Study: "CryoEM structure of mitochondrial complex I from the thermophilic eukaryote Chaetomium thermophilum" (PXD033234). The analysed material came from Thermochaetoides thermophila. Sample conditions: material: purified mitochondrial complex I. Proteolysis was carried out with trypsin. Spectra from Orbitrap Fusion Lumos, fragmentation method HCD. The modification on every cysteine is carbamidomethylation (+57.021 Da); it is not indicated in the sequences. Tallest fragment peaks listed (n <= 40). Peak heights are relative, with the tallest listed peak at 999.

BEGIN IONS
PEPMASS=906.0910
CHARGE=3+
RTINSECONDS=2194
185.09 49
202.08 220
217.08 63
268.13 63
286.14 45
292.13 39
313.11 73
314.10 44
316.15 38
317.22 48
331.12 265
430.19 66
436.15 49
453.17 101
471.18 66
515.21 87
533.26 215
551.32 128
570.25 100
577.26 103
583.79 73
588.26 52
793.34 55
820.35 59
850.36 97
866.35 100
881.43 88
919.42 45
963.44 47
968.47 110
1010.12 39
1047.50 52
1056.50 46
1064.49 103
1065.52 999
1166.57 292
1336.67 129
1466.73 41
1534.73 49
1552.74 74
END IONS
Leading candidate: NSEVSAPSTYQSEGLTPSSQDSFAVK
Estimated confidence: 0.90
PTMs: none
Chemical formula: C115H178N30O46
Precursor error: +0.0 ppm
Share of listed intensity explained: 82%
Backbone bonds with an ion: 12 of 25
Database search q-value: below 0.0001
Measured neutral mass: 2715.251 Da
Fragment assignments:
ion	m/z
y3	317.22
y5	551.32
y8	881.43
y9	968.47
y10	1065.52
y10²⁺	533.26
y11	1166.57
y11²⁺	583.79
y13	1336.67
y15	1552.74
b2	202.08
b3	331.12
b4	430.19
b6	588.26
y10-H2O	1047.50
y15-H2O	1534.73
y20-NH3²⁺	1056.50
b3-H2O	313.11
b3-NH3	314.10
b6-H2O	570.25
internal-PS	185.09
internal-SE	217.08
internal-PST-H2O	268.13
internal-PST	286.14
internal-YQ	292.13
internal-SEV	316.15
internal-PSSQD	515.21
internal-PSTYQ	577.26